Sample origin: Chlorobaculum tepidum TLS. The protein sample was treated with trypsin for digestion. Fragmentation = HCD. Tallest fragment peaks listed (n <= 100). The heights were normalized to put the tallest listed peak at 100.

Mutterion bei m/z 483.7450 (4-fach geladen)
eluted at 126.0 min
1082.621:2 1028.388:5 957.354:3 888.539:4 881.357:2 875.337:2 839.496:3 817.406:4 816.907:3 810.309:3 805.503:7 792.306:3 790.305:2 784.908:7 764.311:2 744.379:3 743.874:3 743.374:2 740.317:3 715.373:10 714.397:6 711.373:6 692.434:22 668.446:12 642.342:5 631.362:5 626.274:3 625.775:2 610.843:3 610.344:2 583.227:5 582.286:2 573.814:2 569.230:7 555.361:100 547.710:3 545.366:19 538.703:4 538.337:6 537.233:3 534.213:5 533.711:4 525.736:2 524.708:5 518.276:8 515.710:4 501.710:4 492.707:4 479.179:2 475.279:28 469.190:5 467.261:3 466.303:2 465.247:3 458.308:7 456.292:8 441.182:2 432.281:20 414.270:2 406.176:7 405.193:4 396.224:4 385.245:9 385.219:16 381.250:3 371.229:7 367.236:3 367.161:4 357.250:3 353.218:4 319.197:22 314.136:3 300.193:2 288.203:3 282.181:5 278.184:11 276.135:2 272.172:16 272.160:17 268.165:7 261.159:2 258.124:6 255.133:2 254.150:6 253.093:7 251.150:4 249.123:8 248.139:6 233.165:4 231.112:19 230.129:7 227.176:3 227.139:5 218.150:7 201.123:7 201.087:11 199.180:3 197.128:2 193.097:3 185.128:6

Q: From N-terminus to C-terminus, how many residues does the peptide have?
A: Peptide length = 17 residues.

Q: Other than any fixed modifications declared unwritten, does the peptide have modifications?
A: Yes - oxidation on M10.

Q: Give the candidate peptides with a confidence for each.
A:
#1 VAEFSDHGHM(ox)HLPGLLR (99%)

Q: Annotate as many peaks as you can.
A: 268.165 int LPG, 272.160 a3, 278.184 y5 2+, 288.203 y2, 381.250 int LPGL, 458.308 y4, 479.179 int EFSD, 538.337 y5-NH3, 555.361 y5, 573.814 y10 2+, 610.344 y11-CH4SO 2+, 610.843 y11-CH4SO 2+ isotope, 642.342 y11 2+, 668.446 y6, 711.373 y13-CH4SO 2+, 743.374 y13 2+, 743.874 y13 2+ isotope, 744.379 y13 2+ 2nd isotope, 784.908 y14-CH4SO 2+, 805.503 y7, 816.907 y14 2+, 817.406 y14 2+ isotope, 888.539 y8-CH4SO, 1082.621 y10-CH4SO

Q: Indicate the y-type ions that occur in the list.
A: y2, y4, y5, y6, y7, y10, y11, y13 and y14.

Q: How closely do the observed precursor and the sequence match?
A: Against the calculated m/z of 483.7441, the error is +1.9 ppm.

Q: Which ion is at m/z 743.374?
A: The peak at m/z 743.374 is y13 2+: the last 13 residues (SDHGHMHLPGLLR), charge 2+.